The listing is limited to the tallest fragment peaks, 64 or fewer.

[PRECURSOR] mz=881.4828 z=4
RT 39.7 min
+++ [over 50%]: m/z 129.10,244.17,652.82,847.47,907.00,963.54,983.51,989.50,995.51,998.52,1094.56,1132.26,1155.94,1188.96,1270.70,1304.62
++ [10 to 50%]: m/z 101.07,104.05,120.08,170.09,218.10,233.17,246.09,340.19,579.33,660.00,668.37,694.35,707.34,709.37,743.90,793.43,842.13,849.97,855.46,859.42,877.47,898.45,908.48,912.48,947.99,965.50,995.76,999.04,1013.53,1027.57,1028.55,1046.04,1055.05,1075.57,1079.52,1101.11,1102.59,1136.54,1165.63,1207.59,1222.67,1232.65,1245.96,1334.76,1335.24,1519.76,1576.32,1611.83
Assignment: ESVKSPVQGAPLEFQLNLVPVRDALKSAAESSR
Assignment confidence: 0.90
Other candidates: nothing close
Mods: none
Calculated monoisotopic mass: 3521.8842 Da
Mass error: +5.1 ppm
Bond coverage: 12 of 32
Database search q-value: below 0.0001
Protein: Uncharacterized protein (Amuc_0513, B2UNY1)
Residues: 659-691
Protein's organism: Akkermansia muciniphila
What each peak is: 101.07 -> immonium Q; 120.08 -> immonium F; 340.19 -> int. PLE; 707.34 -> y7; 743.90 -> y14^2; 793.43 -> y15^2; 847.47 -> y23^3; 849.97 -> y16^2; 855.46 -> b8; 907.00 -> y17^2; 912.48 -> b9; 963.54 -> y18^2; 965.50 -> b10-H2O; 983.51 -> b10; 1027.57 -> y19^2; 1101.11 -> y20^2; 1165.63 -> y21^2; 1270.70 -> y23^2
Another precursor seems to contribute: FICSNAGLRQKVEDYAVTILPAGGNDVDLYQR/4 at m/z 882.21, with 579.33 -> y4; 694.35 -> y5; 1079.52 -> y9; 1136.54 -> y10; 1304.62 -> y12

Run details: Organism: Akkermansia muciniphila ATCC BAA-835. Conditions of this sample: strain: MucT (ATCC BAA-835); material: cells; medium: basal medium; treatment: vehicle control; time: 21 h. Digested with trypsin. Fragmentation was carried out by HCD, with Orbitrap Exploris 480 as the instrument.